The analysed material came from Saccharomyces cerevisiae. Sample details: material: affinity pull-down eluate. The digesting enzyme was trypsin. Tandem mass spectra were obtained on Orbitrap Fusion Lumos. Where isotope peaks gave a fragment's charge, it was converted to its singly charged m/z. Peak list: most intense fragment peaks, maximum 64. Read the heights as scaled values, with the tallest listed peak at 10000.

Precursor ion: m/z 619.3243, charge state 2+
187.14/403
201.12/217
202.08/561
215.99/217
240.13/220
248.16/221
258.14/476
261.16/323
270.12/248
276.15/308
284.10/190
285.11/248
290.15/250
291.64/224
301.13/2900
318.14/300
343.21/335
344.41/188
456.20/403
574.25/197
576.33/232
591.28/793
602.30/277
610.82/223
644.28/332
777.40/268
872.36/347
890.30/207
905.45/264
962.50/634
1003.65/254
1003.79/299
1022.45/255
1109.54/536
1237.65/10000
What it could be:
1) KGFQTITGEEK: 90%
Modifications: none
Precursor mass error: -0.8 ppm
Matched intensity: 12%
Backbone bonds with an ion: 4 of 10
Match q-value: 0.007
Protein: Probable ATP-dependent RNA helicase DHR1 (ECM16, Q04217)
Taxon: Saccharomyces cerevisiae
Neutral mass: 1236.634 Da
Order not fixed by the main ion series: G2-F3, T5-E9, E10-K11
Annotation: 962.50: b9, 1109.54: y10, 258.14: y2-H2O, 276.15: y2, 777.40: y7, 905.45: y8, 610.82: prec-NH3 2+